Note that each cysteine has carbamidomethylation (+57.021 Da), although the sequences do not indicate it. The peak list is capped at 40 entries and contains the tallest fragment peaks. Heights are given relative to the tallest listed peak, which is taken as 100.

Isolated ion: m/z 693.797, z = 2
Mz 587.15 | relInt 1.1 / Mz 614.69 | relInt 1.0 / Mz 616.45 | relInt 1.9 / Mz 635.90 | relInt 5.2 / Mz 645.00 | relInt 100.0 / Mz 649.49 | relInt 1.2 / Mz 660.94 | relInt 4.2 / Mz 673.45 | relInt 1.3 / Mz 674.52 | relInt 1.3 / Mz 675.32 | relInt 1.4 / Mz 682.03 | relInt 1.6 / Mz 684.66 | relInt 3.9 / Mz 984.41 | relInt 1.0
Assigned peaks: 673.45: y7-H3PO4; 984.41: b9-H3PO4; 645.00: precursor-H3PO4++; 684.66: precursor-H2O++
Proposed sequence: SQERDALS(+79.97)DSAK - weak; else SQERDALSDS(+79.97)AK - very weak
The site of the modification is ambiguous.
From protein: Golgb1 protein (Golgb1, B2RWW2); Taxon: Mus musculus; Observed mass: 1385.579 Da

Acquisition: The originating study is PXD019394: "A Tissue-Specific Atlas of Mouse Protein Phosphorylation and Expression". Taxon: Mus musculus. Sample details: run type: fraction series; material: testis; extract: phosphopeptides, SCX-IMAC enrichment; fraction: 10. The digesting enzyme was trypsin. Acquisition details: instrument LTQ Orbitrap, fragmentation CID. Expect fragment mass errors of up to 0.5 m/z.